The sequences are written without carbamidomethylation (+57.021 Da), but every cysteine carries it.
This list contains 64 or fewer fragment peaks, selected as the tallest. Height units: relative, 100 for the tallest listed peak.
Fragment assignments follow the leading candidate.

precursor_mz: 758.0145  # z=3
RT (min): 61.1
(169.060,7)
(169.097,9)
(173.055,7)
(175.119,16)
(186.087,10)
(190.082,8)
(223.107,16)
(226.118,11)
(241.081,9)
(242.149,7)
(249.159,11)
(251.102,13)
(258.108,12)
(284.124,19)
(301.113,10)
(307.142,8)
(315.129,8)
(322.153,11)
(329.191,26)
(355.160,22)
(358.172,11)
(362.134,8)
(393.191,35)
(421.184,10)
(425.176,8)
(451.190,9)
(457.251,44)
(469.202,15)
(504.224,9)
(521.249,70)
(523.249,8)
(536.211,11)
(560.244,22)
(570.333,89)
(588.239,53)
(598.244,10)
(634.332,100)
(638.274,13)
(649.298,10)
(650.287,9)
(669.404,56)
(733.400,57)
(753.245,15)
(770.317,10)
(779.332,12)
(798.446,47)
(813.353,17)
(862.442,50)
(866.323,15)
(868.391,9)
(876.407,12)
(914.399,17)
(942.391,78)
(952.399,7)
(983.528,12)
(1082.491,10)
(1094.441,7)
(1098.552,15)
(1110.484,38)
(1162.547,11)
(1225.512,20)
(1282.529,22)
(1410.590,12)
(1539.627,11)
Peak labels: 634.332: y5; 570.333: y5-CH4SO; 942.391: b8; 521.249: y4; 733.400: y6; 669.404: y6-CH4SO; 588.239: b5; 862.442: y7; 798.446: y7-CH4SO; 457.251: y4-CH4SO; 1110.484: b10; 393.191: y3; 329.191: y3-CH4SO; 355.160: int(PQE); 1282.529: b12; 560.244: a5; 1225.512: b11; 284.124: int(PAD); 813.353: b7; 914.399: a8; 223.107: a2; 175.119: y1; 469.202: int(PADGQ); 1098.552: y10-CH4SO; 638.274: int(PQEPAD); 251.102: b2; 258.108: int(QE); 983.528: y9-CH4SO; 1410.590: b13; 226.118: int(PQ); 1539.627: b14; 322.153: y2; 1162.547: y10; 598.244: int(PADGQE); 186.087: int(GQ); 770.317: b14 2+; 301.113: int(DGQ); 1082.491: a10; 169.097: int(PA); 504.224: y4-NH3; 523.249: int(PQEPA); 425.176: int(SEAH); 315.129: int(GQE); 362.134: b3-H2O; 242.149: int(LQ); 173.055: int(DG)
First choice: YSEAHPQEPADGQEVLQAM(+15.99)R
ID confidence: high
Other possibilities: nothing close
Modifications: oxidation on M19; Monoisotopic mass: 2271.0226 Da; Precursor error: -0.4 ppm; Bonds covered: 14 of 19; Residues whose order the peaks leave open: Y1-S2, E3-H5, P6-Q7, P9-A10

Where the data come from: Peptides were generated by digestion with trypsin. MS instrument: Q Exactive Plus.